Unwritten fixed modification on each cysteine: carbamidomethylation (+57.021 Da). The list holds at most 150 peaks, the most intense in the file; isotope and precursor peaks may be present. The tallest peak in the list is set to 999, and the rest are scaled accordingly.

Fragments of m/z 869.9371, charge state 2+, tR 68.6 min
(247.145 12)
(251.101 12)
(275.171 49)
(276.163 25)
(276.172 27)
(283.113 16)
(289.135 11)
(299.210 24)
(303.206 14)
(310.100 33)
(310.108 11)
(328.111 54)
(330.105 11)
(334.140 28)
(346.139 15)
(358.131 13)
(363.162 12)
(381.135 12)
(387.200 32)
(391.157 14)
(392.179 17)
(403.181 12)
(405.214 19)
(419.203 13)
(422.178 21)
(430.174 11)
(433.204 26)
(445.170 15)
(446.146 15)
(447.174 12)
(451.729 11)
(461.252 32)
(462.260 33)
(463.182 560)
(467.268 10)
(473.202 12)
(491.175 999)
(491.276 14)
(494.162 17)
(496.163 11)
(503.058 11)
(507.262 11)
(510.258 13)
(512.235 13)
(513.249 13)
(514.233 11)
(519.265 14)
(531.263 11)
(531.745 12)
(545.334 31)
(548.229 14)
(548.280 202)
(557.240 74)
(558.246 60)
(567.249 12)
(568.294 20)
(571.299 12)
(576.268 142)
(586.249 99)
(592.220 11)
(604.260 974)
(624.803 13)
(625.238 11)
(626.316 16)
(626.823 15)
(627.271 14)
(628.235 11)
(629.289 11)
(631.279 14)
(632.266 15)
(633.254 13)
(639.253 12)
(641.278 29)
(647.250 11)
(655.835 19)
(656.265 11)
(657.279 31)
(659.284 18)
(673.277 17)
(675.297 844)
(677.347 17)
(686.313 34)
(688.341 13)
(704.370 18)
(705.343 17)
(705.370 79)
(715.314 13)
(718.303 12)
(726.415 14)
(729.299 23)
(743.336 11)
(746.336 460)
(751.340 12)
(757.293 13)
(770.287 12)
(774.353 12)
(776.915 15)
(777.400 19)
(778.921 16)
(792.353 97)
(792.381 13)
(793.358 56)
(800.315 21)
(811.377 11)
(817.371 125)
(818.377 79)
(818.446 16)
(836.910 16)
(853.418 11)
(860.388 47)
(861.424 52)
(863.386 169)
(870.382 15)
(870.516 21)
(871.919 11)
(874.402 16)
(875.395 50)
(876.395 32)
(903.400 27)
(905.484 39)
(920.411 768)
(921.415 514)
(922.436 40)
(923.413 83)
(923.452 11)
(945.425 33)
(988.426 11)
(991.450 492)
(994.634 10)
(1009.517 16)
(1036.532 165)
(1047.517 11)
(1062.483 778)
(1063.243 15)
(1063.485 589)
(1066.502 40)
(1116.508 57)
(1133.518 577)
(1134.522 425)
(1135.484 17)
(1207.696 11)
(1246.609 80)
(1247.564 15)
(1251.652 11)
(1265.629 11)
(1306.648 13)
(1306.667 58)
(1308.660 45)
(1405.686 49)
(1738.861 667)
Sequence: ADFVGNVMSLCIEKR [high, 90%]
Modifications: only the fixed ones; Calculated monoisotopic mass: 1737.8542 Da; Mass error: +3.1 ppm; Share of listed intensity explained: 21%
Ion assignments:
334.140 b3+
405.214 a4+
433.204 b4+
510.258 y8-NH3++
545.334 y4+
568.294 y9++
586.249 b6-H2O+
604.260 b6+
686.313 b7-NH3+
688.341 y5-NH3+
705.370 y5+
774.353 b14-NH3++
776.915 y13++
817.371 b8-NH3+
818.377 b8-NH3+ isotope
818.446 y6+
861.424 precursor-NH3++
903.400 b9-H2O+
905.484 y7+
1036.532 y8+
1306.667 y11+
1738.861 precursor+

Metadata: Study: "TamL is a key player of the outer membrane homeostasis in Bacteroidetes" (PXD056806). Organism: Flavobacterium johnsoniae. Sample conditions: medium: CYE medium. The sample was digested using trypsin. Instrument used: timsTOF Pro.